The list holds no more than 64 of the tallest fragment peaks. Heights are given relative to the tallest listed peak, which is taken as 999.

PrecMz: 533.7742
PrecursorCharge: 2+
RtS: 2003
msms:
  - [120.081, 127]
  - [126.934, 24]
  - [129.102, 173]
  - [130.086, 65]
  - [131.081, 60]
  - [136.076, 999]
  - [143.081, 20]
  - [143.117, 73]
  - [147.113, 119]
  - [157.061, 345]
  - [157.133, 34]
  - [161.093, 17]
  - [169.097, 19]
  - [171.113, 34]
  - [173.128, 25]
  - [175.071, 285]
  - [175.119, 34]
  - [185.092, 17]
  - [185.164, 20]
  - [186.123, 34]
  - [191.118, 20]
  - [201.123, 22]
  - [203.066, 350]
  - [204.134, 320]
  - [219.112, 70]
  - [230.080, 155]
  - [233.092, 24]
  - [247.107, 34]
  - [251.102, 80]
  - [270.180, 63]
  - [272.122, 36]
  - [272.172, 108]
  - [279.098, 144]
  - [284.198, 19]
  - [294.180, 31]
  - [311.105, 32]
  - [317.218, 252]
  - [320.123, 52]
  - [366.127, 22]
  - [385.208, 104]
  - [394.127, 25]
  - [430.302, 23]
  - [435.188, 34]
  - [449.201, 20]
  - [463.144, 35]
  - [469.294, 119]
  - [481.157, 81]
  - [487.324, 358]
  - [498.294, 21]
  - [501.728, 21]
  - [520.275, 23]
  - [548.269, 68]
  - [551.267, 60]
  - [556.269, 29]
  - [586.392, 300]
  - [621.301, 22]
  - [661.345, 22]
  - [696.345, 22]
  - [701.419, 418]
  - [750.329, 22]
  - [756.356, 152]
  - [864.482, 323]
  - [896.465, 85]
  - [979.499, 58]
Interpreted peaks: 147.11 (y1), 204.13 (y2), 317.22 (y3), 430.30 (y4), 487.32 (y5), 586.39 (y6), 701.42 (y7), 864.48 (y8), 979.50 (y9), 203.07 (b2), 366.13 (b3), 481.16 (b4), 750.33 (b7), 129.10 (y1-18), 130.09 (y1-17), 186.12 (y2-18), 463.14 (b4-18), 175.07 (a2), 143.12 (int(GL-28)), 171.11 (int(GL)), 251.10 (int(DY-28)), 270.18 (int(VGL)), 272.12 (int(DVG)), 279.10 (int(DY)), 284.20 (int(GLI)), 385.21 (int(DVGL)), 394.13 (int(DYD)), 435.19 (int(YDVG)), 136.08 (imm. Y)
Possible peptides:
1. SDYDVGLIGK | 99%
Matched intensity: 71%
Cleavages seen: 9 of 9
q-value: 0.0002
Observed mass: 1065.534 Da

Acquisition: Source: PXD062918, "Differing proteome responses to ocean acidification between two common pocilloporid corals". The material is from Stylophora pistillata. Sample conditions: material: whole body tissue; treatment: seawater pCO2 ~940 ppm; time: 62 days; medium: seawater at 28 C; method: Q Exactive HF, label-free. For digestion, trypsin was used. Note that fragmentation was by HCD.